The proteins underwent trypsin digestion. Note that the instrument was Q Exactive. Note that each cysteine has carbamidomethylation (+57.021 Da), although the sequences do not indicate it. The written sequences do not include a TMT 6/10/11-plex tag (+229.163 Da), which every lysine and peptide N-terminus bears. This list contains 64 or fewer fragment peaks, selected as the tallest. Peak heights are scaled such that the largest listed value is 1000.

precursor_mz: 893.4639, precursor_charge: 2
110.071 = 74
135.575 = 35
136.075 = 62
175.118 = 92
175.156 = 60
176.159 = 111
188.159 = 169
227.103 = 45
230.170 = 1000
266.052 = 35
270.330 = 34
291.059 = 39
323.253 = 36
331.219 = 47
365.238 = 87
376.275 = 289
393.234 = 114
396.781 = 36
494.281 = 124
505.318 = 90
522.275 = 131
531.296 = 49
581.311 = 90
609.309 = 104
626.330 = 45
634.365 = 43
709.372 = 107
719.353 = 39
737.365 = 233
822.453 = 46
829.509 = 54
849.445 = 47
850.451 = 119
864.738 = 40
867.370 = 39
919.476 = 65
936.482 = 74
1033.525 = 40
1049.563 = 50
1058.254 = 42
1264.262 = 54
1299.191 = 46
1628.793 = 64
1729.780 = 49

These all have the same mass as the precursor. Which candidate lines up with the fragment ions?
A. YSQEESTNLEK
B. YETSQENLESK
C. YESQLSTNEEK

Which one? C, YESQLSTNEEK. Compare the matched b and y ions: 5 for A, 3 for B and 11 for C.

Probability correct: 99%
Peak labels:
136.075	imm. Y
230.170	tag ion
365.238	a1
376.275	y1
393.234	b1
494.281	a2
505.318	y2
522.275	b2
581.311	a3
609.309	b3
634.365	y3
709.372	a4
719.353	b4-H2O
737.365	b4
822.453	a5
849.445	y5
850.451	b5
919.476	b6-H2O
936.482	y6
1049.563	y7